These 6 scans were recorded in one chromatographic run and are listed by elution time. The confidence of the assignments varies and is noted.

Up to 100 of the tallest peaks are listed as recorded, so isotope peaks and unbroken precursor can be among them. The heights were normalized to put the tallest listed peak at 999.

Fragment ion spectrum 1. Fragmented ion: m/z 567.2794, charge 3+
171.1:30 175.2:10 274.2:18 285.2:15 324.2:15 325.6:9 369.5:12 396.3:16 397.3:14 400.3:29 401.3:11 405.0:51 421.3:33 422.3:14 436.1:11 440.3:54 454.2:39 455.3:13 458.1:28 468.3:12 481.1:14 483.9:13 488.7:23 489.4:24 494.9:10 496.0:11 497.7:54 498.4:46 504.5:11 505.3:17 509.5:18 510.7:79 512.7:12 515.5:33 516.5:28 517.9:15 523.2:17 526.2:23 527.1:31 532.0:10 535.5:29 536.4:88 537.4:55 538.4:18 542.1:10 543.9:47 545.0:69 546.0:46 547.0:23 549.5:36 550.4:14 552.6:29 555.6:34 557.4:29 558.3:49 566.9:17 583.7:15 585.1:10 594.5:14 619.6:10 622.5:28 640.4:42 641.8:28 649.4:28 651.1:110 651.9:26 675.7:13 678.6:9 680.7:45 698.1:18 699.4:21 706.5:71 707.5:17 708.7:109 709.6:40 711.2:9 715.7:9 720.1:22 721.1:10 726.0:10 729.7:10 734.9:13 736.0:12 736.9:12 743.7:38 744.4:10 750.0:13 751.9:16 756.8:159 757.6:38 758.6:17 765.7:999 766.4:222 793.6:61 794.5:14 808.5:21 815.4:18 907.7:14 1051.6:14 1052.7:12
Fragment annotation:
* 421.3 = y3 +FVR
* 536.4 = y4 +D
* 649.4 = y5 +L
* 706.5 = y6 +G
* 793.6 = y7 +S
* 515.5 = y9^2 +D[+21.9819]V
* 622.5 = y11^2 +IT
* 651.1 = y12^2 +G
* 708.7 = y13^2 +D
* 765.7 = y14^2 +N
* 171.1 = b2 +AV
* 400.3 = b4 +ND
* 808.5 = b8
* 405.0 = b8^2
* 640.4 = b13^2
* 440.3 = b5-NH3
* 756.8 = y14-H2O^2 or y14-NH3^2
* 401.3 = b4 M+1
* 707.5 = y6 M+1
* 794.5 = y7 M+1
Possible identities:
1. AVNDGITDVSGLDFVR with a sodium ion in place of a proton (+21.982 Da) (unlocalised) [strong]

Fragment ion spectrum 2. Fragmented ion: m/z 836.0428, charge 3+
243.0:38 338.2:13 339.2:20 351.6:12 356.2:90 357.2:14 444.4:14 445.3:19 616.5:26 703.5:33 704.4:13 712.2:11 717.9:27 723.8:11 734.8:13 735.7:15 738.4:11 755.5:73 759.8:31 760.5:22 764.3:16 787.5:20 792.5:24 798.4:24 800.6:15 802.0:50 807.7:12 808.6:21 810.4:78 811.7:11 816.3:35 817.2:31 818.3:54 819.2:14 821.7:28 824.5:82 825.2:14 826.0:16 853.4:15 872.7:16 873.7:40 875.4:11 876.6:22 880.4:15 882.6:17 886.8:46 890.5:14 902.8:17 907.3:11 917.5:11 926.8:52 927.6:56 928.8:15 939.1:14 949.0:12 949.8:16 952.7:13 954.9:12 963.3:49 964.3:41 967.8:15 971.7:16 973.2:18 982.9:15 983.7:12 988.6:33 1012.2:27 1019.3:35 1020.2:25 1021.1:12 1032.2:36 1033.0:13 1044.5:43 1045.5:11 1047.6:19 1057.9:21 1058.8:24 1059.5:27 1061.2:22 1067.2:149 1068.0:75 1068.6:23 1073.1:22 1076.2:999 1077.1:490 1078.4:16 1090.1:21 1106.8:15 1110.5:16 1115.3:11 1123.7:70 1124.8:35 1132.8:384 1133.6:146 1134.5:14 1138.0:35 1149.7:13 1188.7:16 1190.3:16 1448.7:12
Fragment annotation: -
Possible identities: unknown

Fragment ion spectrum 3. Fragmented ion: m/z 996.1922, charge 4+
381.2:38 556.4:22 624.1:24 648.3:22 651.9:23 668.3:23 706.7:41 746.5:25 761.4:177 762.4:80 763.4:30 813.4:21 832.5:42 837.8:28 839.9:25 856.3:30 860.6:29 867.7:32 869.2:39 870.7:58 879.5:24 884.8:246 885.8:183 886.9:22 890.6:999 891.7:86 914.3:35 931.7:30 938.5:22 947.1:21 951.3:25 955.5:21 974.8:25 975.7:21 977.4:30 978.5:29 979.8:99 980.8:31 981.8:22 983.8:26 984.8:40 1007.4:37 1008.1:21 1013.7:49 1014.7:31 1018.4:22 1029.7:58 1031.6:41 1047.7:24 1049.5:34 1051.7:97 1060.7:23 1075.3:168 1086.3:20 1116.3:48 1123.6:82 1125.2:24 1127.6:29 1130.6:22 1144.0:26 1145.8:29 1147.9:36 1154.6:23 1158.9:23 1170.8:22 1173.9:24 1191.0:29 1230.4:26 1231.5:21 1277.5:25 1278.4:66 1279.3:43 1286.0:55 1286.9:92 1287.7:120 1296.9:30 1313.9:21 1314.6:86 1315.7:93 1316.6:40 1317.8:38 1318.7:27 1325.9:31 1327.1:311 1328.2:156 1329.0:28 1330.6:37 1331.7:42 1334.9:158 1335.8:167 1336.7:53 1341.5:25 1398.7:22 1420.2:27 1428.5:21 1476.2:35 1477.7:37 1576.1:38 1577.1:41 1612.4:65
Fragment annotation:
* 761.4 = y8
* 832.5 = y9 +A
* 1130.6 = y12 +QGL
* 1334.9 = y26^2
* 1476.2 = y28^2 +PW
* 813.4 = b7
* 1031.6 = b9 +SM
* 1314.6 = b11 +PW
* 1287.7 = b23-H2O^2
* 762.4 = y8 M+1
Possible identities:
1. FHDLVSNSMPWPPGTAPVSC[+57.0215]EEMM[+15.9949]LQGLAPGTC[+57.0215]GGGR, carrying a sodium ion in place of a proton (+21.982 Da) at an undetermined site [very weak]
2. FHDLVSNSMPWPPGTAPVSC[+57.0215]EEM[+15.9949]MLQGLAPGTC[+57.0215]GGGR with a sodium ion in place of a proton (+21.982 Da) (unlocalised) [very weak]

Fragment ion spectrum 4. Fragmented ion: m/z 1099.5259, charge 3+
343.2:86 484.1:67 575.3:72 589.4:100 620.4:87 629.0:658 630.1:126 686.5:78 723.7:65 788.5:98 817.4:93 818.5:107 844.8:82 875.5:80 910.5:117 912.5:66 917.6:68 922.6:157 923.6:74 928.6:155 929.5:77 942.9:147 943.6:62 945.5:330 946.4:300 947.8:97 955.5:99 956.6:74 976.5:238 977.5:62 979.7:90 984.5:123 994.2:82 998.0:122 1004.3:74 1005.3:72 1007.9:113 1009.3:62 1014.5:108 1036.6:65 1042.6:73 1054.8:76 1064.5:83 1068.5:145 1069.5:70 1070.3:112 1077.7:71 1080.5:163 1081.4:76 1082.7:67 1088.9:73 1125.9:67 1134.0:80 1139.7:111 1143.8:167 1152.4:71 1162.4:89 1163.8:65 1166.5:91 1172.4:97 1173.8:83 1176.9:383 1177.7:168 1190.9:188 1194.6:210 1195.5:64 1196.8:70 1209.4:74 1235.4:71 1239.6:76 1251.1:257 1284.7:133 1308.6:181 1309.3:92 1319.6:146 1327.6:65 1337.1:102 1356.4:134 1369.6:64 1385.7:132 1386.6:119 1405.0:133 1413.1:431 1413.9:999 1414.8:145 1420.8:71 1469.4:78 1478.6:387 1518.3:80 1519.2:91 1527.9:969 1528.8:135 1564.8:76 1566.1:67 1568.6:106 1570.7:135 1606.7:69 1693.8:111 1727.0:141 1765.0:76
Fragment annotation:
* 343.2 = y3 +VPK
* 589.4 = y5 +N[+0.9840]M
* 788.5 = y8 +GAA
* 917.6 = y9 +E
* 1080.5 = y10 +Y
* 1284.7 = y12 +GF
* 1570.7 = y15 +SQA
* 1176.9 = y22^2
* 686.5 = b6
* 817.4 = b7 +M
* 945.5 = b8 +Q
* 1042.6 = b9 +P
* 1385.7 = b12 +ETL
* 1727.0 = b15 +LDL
* 1190.9 = b21^2
* 1319.6 = b24^2 +EGA
* 998.0 = b18-H2O^2
* 1518.3 = b28-H2O^2
* 1014.5 = a9
* 1081.4 = y10 M+1
* 1386.6 = b12 M+1
Possible identities:
1. WNQASVMQPETLLDLSQAGFYEGAAN[+0.9840]MVPK [strong]
Precursor mass error: +0.9 ppm
Share of listed intensity explained: 21%
Bonds covered: 13 of 29

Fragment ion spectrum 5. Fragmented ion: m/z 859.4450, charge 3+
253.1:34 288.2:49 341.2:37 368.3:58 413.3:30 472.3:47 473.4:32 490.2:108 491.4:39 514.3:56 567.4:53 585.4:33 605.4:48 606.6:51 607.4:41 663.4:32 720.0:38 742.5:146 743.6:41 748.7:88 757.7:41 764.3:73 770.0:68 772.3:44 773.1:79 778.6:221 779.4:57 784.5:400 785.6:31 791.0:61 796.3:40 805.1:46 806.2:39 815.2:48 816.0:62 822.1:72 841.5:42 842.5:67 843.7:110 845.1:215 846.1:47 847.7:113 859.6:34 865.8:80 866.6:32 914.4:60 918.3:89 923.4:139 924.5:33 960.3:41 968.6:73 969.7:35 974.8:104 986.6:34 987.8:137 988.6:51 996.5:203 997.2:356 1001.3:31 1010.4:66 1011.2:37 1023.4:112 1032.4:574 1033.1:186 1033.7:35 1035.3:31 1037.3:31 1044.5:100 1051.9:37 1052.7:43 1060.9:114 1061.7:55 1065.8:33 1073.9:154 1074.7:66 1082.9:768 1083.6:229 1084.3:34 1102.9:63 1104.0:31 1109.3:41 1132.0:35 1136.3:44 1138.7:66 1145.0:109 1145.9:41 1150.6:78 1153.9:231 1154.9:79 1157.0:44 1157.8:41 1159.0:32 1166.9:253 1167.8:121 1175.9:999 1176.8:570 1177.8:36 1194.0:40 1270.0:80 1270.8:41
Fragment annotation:
* 490.2 = y4
* 605.4 = y5 +D
* 742.5 = y6 +H
* 968.6 = y8 +LL
* 1138.7 = y10 +GI
* 815.2 = y14^2
* 865.8 = y15^2 +T
* 923.4 = y16^2 +D
* 996.5 = y17^2 +F
* 1032.4 = y18^2 +A
* 1082.9 = y19^2 +T
* 1175.9 = y20^2 +W
* 784.5 = y20^3
* 413.3 = b3 +LIW
* 514.3 = b4 +T
* 585.4 = b5 +A
* 847.7 = b7 +FD
* 748.7 = b13^2
* 918.3 = b16^2 +ILL
* 1044.5 = b18^2 +HD
* 987.8 = y17-H2O^2
* 1073.9 = y19-H2O^2
* 1166.9 = y20-H2O^2
* 491.4 = y4 M+1
* 743.6 = y6 M+1
* 969.7 = y8 M+1
Possible identities:
1. LIWTAFDTPELIGILLHDETIK with a calcium ion in place of two protons (+37.947 Da) (unlocalised) [strong]

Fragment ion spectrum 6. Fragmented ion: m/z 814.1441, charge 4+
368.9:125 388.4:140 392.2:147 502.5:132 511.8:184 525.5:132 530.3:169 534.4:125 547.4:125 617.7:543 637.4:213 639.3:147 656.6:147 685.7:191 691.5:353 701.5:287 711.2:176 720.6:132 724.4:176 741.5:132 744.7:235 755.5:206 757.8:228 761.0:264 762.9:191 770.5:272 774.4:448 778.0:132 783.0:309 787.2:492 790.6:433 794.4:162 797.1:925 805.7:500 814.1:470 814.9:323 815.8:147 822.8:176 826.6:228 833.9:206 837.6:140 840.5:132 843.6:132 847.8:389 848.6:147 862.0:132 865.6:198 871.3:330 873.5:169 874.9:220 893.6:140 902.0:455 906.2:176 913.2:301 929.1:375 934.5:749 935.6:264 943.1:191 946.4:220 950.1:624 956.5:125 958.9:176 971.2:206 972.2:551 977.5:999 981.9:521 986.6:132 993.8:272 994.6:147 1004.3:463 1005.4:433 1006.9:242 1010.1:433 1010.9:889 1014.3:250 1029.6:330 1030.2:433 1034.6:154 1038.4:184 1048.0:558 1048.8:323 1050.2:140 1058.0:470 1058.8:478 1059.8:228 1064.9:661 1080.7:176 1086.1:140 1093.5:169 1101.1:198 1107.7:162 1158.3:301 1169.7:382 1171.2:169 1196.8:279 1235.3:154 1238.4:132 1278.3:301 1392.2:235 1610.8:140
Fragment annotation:
* 691.5 = y6
* 790.6 = y7 +V
* 934.5 = y9 +SG
* 972.2 = y18^2
* 1029.6 = y19^2 +D
* 1058.0 = y20^2 +G
* 1107.7 = y21^2 +V
* 1158.3 = y22^2 +T
* 1196.8 = b12
* 741.5 = b15^2 +DAV
* 525.5 = a5
* 935.6 = y9 M+1
Possible identities:
1. ILVQVGEEATVGDAVC[+57.0215]LIVDEASGVNSDEVK, carrying a potassium ion in place of a proton (+37.956 Da) at an undetermined site [weak]

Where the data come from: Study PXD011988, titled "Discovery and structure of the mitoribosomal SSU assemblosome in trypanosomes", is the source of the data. The sample originates from Trypanosoma brucei brucei TREU927. Conditions of this sample: strain: TREU927; material: affinity-purified mitoribosomal small subunit assembly intermediate. Protein cleavage by trypsin. The experiment used LTQ Orbitrap Elite as its mass spectrometer. Fragment masses are of low resolution, good to about 0.5 m/z.